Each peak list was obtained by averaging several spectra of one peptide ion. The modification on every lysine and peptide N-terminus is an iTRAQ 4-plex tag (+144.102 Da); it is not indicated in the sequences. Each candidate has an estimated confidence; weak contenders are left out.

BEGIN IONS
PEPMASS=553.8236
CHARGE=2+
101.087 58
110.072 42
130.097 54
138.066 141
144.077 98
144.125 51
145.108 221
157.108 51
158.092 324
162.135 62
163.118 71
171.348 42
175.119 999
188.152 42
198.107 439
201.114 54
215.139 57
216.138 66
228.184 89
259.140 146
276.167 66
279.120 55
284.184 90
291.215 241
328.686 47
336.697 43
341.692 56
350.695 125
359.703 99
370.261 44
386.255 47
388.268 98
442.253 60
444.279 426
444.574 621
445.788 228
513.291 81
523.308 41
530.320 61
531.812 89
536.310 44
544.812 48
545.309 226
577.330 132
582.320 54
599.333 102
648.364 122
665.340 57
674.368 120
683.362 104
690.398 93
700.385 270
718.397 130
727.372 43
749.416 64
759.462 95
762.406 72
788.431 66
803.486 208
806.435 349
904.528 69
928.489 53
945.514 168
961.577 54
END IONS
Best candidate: RGTASTLTR
Match confidence: confident, 99%
PTMs: only the fixed ones | Molecular formula: C42[13C]3H83N16[15N]O15 | Calculated monoisotopic mass: 1105.6326 Da | Intensity explained: 46% | Bonds covered: 7 of 8 | From protein: Large ribosomal subunit protein uL4c (RPL4, O50061) | Residues: 96-104 | Organism: Arabidopsis thaliana
Marked peaks:
- 145.108: cleaved tag
- 157.108: y1-H2O+
- 158.092: y1-NH3+
- 175.119: y1+
- 215.139: int TL
- 259.140: y2-NH3+
- 276.167: y2+
- 350.695: b6-H2O++
- 359.703: b6++
- 442.253: b3-NH3+
- 513.291: b4-NH3+
- 530.320: b4+
- 544.812: p-H2O++
- 545.309: p-NH3++
- 577.330: y5+
- 599.333: b5-H2O+
- 648.364: y6+
- 690.398: a6+
- 700.385: b6-H2O+
- 718.397: b6+
- 749.416: y7+
- 788.431: y8-H2O+
- 806.435: y8+

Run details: Origin (species): Arabidopsis thaliana. Fragmentation was carried out by HCD.